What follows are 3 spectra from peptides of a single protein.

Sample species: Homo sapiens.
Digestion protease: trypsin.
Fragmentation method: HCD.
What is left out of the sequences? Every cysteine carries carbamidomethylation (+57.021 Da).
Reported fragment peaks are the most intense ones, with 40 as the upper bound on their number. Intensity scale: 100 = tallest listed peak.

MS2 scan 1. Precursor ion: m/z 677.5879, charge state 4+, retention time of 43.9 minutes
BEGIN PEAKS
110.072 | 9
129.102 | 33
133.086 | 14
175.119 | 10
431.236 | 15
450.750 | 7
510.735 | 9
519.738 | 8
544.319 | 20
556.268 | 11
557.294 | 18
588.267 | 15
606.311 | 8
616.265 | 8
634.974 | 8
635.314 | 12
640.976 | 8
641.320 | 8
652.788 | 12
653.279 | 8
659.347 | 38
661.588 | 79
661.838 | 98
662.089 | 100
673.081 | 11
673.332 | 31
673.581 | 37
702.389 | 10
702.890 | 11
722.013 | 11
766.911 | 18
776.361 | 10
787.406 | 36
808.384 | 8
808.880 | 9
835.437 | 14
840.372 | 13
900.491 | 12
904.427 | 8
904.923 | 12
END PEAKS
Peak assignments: 175.119 [y1] | 431.236 [y3] | 544.319 [y4] | 659.347 [y5] | 787.406 [y6] | 900.491 [y7] | 450.750 [y7^2] | 702.389 [y11^2] | 766.911 [y12^2] | 835.437 [y13^2] | 557.294 [y13^3] | 606.311 [y14^3] | 616.265 [b5] | 519.738 [b8^2] | 588.267 [b9^2] | 652.788 [b10^2] | 840.372 [b13^2] | 904.427 [b14^2] | 640.976 [b15^3] | 722.013 [b17^3] | 510.735 [b8-18^2] | 661.588 [precursor-64^4] | 673.081 [precursor-18^4] | 673.332 [precursor-17^4] | 110.072 [H immonium] | 661.838 [precursor-64^4 13C] | 662.089 [precursor-64^4 13C2] | 673.581 [precursor-17^4 13C] | 702.890 [y11^2 13C] | 904.923 [b14^2 13C]
Matches:
  SNREEM[+15.9949]KFHEFVEKLQDIQQR [99%]

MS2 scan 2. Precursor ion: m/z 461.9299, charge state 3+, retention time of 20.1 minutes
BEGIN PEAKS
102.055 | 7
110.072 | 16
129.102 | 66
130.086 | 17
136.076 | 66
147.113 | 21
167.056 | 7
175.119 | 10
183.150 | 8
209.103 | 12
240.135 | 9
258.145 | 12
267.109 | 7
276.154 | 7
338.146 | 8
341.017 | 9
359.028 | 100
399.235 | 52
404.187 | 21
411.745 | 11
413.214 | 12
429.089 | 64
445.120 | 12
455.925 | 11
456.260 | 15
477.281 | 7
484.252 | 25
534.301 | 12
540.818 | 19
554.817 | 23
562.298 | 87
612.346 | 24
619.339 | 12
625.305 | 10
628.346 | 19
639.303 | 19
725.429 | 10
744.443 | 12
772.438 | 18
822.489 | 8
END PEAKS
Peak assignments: 147.113 [y1] | 276.154 [y2] | 413.214 [y3] | 484.252 [y4] | 612.346 [y5] | 725.429 [y6] | 822.489 [y7] | 411.745 [y7^2] | 399.235 [b3] | 562.298 [b4] | 772.438 [b6] | 554.817 [b9^2] | 619.339 [b10^2] | 129.102 [y1-18] | 130.086 [y1-17] | 258.145 [y2-18] | 477.281 [b8-18^2] | 534.301 [a4] | 744.443 [a6] | 455.925 [precursor-18^3] | 209.103 [int. AH] | 267.109 [int. HQ[+0.9840]] | 338.146 [int. AHQ[+0.9840]] | 102.055 [E immonium] | 110.072 [H immonium] | 136.076 [Y immonium] | 456.260 [precursor-18^3 13C]
Matches:
  RIEYPLKAHQ[+0.9840]K [99%]

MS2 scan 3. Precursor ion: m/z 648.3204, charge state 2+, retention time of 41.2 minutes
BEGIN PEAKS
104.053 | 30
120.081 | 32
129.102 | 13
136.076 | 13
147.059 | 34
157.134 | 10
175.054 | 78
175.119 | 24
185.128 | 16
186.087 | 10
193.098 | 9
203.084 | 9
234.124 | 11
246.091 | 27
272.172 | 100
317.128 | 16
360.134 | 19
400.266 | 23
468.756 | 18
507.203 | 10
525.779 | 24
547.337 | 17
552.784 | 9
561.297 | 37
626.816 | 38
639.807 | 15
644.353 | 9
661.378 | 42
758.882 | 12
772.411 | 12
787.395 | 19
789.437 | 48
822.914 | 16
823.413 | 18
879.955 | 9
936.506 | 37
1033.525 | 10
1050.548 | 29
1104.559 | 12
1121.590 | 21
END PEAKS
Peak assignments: 175.119 [y1] | 272.172 [y2] | 400.266 [y3] | 547.337 [y4] | 661.378 [y5] | 789.437 [y6] | 936.506 [y7] | 468.756 [y7^2] | 1050.548 [y8] | 525.779 [y8^2] | 1121.590 [y9] | 561.297 [y9^2] | 175.054 [b1] | 246.091 [b2] | 360.134 [b3] | 507.203 [b4] | 644.353 [y5-17] | 772.411 [y6-17] | 1033.525 [y8-17] | 1104.559 [y9-17] | 552.784 [y9-17^2] | 147.059 [a1] | 639.807 [precursor-17^2] | 186.087 [int. AN] | 104.053 [M immonium] | 120.081 [F immonium]
Matches:
  [+43.0058]-MANFQNFKPR [99%]

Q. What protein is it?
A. Hypoxia-inducible factor 1-alpha inhibitor (HIF1AN, Q9NWT6).

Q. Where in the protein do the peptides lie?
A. MANFQNFKPR (108-117), SNREEMKFHEFVEKLQDIQQR (118-138), RIEYPLKAHQK (305-315).

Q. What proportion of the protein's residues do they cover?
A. The peptides include 42 of the 349 residues of the protein (12%).